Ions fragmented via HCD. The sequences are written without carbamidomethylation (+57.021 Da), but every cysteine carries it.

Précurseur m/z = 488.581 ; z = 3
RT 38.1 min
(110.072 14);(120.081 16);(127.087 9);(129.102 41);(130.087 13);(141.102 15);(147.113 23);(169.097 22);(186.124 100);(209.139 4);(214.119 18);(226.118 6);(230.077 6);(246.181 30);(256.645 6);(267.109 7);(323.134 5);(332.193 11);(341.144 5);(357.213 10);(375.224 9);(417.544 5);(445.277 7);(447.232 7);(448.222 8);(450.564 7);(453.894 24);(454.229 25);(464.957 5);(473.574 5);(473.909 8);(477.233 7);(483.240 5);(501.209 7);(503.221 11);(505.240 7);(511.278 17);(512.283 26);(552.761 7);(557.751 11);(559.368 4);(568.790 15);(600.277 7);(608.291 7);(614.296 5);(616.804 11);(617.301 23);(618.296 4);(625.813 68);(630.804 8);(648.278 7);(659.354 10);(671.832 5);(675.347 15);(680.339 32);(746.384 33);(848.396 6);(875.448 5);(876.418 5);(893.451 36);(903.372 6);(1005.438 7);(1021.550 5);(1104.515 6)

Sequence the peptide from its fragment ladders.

Precursor: m/z 488.581; charge: 3+; neutral mass: 1462.721 Da.

y-ion series, C-terminus onward, starting at 19.018 (water plus a proton):
y1 147.113: +128.095 = K
y2 246.181: +99.068 = V
y3 375.224: +129.043 = E
y4 512.283: +137.059 = H
y5 659.354: +147.071 = F
y6 746.384: +87.030 = S
y7 893.451: +147.067 = F
y8 1021.550: +128.099 = K
The whole peptide (MH+) lies 442.18 above the last y ion, matching residues left unassigned

The steps fix (442.18 Da)KFSFHEVK, where a mass stands for residues that they leave open.

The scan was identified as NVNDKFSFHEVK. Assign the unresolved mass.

442.18 = NVND (calculated 442.181)
Total: 1462.720 Da calculated, 1462.721 Da from the precursor.

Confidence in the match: 99%
Peak identities: y1 (147.113) | y2 (246.181) | y3 (375.224) | y4 (512.283) | y4 2+ (256.645) | y5 (659.354) | y6 (746.384) | y7 (893.451) | y7 2+ (447.232) | y8 (1021.550) | y8 2+ (511.278) | y9 2+ (568.790) | y10 2+ (625.813) | y10 3+ (417.544) | y11 2+ (675.347) | y11 3+ (450.564) | b2 (214.119) | y1-H2O (129.102) | y1-NH3 (130.087) | y3-H2O (357.213) | y7-H2O (875.448) | y7-NH3 (876.418) | y10-H2O 2+ (616.804) | y10-NH3 2+ (617.301) | a2 (186.124) | internal-ND (230.077) | internal-HE (267.109) | internal-SFHE (501.209) | internal-NDKF (505.240) | immonium H (110.072) | immonium F (120.081)